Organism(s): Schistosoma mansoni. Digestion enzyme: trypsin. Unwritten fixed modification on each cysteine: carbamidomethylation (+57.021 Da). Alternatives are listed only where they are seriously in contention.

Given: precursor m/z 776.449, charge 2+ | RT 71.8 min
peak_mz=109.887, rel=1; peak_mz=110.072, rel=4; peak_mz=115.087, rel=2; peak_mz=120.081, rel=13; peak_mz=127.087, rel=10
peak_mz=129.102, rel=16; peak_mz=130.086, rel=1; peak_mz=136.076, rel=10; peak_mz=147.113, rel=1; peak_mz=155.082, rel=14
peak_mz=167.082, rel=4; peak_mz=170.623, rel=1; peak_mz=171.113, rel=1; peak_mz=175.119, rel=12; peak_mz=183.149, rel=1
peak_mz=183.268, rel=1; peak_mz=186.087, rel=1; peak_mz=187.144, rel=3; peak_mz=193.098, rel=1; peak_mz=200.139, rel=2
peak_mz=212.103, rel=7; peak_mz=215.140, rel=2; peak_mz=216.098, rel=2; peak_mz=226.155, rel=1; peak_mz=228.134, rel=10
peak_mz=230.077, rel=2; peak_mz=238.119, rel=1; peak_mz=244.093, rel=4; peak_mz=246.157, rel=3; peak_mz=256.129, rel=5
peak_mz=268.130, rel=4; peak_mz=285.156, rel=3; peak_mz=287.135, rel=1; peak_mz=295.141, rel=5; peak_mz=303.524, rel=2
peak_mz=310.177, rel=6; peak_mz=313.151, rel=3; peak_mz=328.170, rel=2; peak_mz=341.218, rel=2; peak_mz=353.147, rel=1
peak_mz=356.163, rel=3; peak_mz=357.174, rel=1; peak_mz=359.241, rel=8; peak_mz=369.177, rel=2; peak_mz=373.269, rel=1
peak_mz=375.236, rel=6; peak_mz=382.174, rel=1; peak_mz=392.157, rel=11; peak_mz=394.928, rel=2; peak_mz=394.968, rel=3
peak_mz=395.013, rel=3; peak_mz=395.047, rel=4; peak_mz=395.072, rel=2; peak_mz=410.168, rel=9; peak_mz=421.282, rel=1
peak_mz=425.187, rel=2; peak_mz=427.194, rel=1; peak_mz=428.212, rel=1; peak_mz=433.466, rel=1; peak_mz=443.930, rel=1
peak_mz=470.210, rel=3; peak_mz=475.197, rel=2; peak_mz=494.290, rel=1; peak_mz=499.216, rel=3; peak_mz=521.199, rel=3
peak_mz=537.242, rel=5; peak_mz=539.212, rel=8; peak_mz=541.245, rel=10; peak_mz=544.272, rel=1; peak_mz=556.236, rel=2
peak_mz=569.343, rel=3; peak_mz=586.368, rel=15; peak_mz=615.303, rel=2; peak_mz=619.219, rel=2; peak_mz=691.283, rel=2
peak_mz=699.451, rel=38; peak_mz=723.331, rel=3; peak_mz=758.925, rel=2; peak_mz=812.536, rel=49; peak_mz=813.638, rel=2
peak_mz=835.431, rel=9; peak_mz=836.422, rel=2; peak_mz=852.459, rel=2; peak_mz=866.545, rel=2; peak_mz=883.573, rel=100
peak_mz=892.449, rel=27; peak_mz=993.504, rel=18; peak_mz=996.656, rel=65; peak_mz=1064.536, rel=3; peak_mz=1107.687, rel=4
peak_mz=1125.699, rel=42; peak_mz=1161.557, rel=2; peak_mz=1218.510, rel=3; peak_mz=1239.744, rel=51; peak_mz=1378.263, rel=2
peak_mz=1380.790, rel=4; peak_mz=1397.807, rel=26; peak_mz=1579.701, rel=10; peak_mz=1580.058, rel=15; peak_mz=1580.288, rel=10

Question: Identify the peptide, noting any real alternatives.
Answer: GPGTNELAIINILAR
Probability: 99%

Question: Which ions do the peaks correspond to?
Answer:
- a2, 127.09
- b2, 155.08
- y1, 175.12
- internal IN-CO, 200.14
- b3, 212.10
- internal TN, 216.10
- internal IN, 228.13
- internal PGT-H2O, 238.12
- internal NE, 244.09
- y2, 246.16
- internal PGT, 256.13
- a4, 285.16
- b4-H2O, 295.14
- b4, 313.15
- internal IIN, 341.22
- y3, 359.24
- b5-NH3, 410.17
- b5, 427.19
- internal NELA, 428.21
- internal PGTNE, 499.22
- b6-NH3, 539.21
- b6, 556.24
- y5-NH3, 569.34
- y5, 586.37
- y6, 699.45
- b8-NH3, 723.33
- y7, 812.54
- b9-H2O, 835.43
- b9-NH3, 836.42
- y8-NH3, 866.55
- y8, 883.57
- y9, 996.66
- y10-H2O, 1107.69
- y10, 1125.70
- y11, 1239.74
- y13-NH3, 1380.79
- y13, 1397.81
Apparently also in the isolation window: CVINATGPFTDSIR/2 at m/z 775.89, with y3 375.24, y8 892.45, y9 993.50, y10 1064.54